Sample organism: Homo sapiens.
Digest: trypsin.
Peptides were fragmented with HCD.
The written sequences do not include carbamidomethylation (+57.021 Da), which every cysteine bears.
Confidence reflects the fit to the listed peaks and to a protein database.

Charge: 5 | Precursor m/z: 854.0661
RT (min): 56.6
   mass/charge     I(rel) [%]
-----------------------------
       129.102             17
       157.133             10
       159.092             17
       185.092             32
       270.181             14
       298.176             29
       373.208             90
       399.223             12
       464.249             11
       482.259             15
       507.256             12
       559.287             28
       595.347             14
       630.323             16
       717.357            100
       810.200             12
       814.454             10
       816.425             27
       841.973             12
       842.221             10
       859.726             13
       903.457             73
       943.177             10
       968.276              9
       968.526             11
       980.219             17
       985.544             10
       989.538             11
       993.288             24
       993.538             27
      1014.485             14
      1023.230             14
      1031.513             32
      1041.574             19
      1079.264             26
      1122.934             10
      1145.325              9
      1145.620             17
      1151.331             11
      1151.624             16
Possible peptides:
1. [+42.0106]-AALTTLFKYIDENQDRYIKKLAKWVAIQSVSAWPEK, strong
Modified residues: acetylation on the N-terminus; Molecular formula: C199H309N49O55; Calculated monoisotopic mass: 4265.2889 Da; Explained intensity: 68%; Cleavages seen: 11 of 35; Protein: Cytosolic non-specific dipeptidase (CNDP2, Q96KP4); Measured neutral mass: 4265.294 Da
Peak labels:
373.208 y3
559.287 y4
630.323 y5
717.357 y6
816.425 y7
903.457 y8
1031.513 y9
185.092 b2
298.176 b3
399.223 b4
1041.574 b26^3
1079.264 b27^3
129.102 y1-H2O
1014.485 y9-NH3
507.256 y9-H2O^2
482.259 b5-H2O
595.347 b6-H2O
270.181 a3
159.092 Imm-W